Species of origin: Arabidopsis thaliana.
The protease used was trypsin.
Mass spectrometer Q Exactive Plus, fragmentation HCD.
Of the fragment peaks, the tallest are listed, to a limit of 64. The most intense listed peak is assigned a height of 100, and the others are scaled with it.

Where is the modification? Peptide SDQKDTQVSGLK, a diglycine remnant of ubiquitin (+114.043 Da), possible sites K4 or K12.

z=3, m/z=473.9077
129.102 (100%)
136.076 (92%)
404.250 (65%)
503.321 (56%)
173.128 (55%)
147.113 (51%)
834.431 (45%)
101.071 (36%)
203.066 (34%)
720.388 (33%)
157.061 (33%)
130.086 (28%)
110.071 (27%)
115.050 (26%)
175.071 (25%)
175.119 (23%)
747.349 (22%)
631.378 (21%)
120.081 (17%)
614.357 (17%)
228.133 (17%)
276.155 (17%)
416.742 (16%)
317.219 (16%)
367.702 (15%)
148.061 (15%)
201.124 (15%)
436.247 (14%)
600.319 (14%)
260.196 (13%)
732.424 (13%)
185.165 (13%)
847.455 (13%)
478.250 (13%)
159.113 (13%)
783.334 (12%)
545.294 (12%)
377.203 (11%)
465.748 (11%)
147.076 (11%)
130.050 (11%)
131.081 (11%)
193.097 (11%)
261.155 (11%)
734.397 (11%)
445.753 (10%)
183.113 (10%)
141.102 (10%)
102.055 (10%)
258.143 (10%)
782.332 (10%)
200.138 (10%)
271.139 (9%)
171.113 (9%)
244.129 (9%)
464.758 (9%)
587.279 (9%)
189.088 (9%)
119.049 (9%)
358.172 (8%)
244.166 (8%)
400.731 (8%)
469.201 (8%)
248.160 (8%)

The peptide is SDQK(gg)DTQVSGLK, with the modification on K4. Supporting ion data: y1 at 147.113, y4 at 404.250 and y5 at 503.321. Fit: K4, not K12.

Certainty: 99%
Marked peaks:
imm Q	101.071
y1-H2O	129.102
y1-NH3	130.086
y1	147.113
y3^2+	159.113
a2	175.071
b2	203.066
internal-VSG	244.129
internal-SGL	258.143
y2	260.196
y3	317.219
y4	404.250
y5	503.321
y9^2+	545.294
internal-QK(gg)DT	587.279
y10-H2O^2+	600.319
y6	631.378
y7	732.424
y8	847.455